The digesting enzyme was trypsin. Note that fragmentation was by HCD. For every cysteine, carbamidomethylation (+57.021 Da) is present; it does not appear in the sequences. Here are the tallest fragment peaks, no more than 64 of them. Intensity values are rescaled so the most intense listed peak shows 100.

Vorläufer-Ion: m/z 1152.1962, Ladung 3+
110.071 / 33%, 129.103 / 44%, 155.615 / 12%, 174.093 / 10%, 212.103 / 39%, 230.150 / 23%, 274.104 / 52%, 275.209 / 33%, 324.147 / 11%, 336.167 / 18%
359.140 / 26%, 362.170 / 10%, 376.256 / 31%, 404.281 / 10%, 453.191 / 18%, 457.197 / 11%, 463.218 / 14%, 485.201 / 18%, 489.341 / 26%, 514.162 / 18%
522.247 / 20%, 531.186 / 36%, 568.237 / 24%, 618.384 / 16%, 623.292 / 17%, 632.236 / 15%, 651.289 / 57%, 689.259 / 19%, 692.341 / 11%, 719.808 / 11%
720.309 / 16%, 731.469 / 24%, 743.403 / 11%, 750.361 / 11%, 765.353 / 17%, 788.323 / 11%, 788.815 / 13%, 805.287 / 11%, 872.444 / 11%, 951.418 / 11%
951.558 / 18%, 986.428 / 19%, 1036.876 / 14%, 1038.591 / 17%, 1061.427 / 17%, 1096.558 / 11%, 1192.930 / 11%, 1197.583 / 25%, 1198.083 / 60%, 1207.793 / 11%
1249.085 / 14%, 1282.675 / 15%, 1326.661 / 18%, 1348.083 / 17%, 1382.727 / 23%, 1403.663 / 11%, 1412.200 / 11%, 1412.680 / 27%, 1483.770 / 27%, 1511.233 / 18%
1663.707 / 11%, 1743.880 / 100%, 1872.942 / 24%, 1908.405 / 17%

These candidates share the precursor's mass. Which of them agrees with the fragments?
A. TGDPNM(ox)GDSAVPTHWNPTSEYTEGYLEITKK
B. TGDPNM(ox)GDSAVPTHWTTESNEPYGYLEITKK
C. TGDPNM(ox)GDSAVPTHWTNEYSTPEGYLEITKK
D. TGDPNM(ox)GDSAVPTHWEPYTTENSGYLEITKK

Option D. Matched b and y ions per candidate: 14 for A, 14 for B, 14 for C and 20 for D.

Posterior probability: 99%
Annotated peaks: 110.07 -> imm. H | 129.10 -> y1-H2O | 212.10 -> int. PN | 230.15 -> int. TK | 274.10 -> b3 | 275.21 -> y2 | 324.15 -> int. HW | 336.17 -> int. PTH | 359.14 -> int. PNM(ox) | 362.17 -> int. PYT | 376.26 -> y3 | 453.19 -> int. HWE | 463.22 -> int. PYTT | 485.20 -> b5 | 489.34 -> y4 | 522.25 -> int. PTHW | 531.19 -> int. PNM(ox)GD | 568.24 -> b6-CH4SO | 618.38 -> y5 | 632.24 -> b6 | 651.29 -> int. PTHWE | 689.26 -> b7 | 731.47 -> y6 | 872.44 -> y15²⁺ | 951.56 -> y8 | 986.43 -> b18²⁺ | 1038.59 -> y9 | 1061.43 -> b11 | 1197.58 -> y20²⁺ | 1198.08 -> y20²⁺ iso1 | 1382.73 -> y12 | 1403.66 -> y25-NH3²⁺ | 1412.20 -> y25²⁺ | 1483.77 -> y13 | 1743.88 -> y15 | 1872.94 -> y16